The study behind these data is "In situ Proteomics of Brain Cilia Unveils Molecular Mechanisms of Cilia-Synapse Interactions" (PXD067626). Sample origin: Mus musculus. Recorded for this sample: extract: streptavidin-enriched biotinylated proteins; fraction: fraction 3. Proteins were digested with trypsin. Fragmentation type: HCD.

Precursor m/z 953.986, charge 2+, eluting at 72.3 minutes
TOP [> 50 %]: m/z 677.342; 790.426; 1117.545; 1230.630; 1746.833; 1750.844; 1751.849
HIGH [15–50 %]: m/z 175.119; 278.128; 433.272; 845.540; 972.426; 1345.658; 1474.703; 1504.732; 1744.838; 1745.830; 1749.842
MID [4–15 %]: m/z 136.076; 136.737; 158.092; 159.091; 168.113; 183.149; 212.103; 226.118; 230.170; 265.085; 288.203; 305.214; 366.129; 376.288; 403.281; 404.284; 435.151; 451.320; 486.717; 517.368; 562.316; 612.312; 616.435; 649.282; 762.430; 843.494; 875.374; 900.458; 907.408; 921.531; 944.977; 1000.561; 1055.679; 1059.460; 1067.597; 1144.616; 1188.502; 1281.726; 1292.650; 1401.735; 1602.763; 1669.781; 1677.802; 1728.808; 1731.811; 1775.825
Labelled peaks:
y11 1230.630
b3 677.342
y10 1117.545
b4 790.426
y2 278.128
y13 1474.703
y1 175.119
b1 433.272
y12 1345.658
intact tag 305.214
b6 1000.561
y8 907.408
precursor-H2O²⁺ 944.977
imm. W 159.091
b8 1144.616
b2 562.316
PISGWA internal 612.312
y1-NH3 158.092
a4 762.430
b10 1401.735
Best match: [+304.2071]-QEDIPISGWAVECR
Certainty: very high, 99%
Modified residues: a TMTpro tag on the N-terminus
Monoisotopic mass: 1905.9579 Da
Intensity explained: 48%
Protein match: Propionyl-CoA carboxylase alpha chain, mitochondrial (Pcca, Q91ZA3)
Protein positions: 382-395
Stretches of unproven order: P5-I6, S7-G8, W9-A10, V11-E12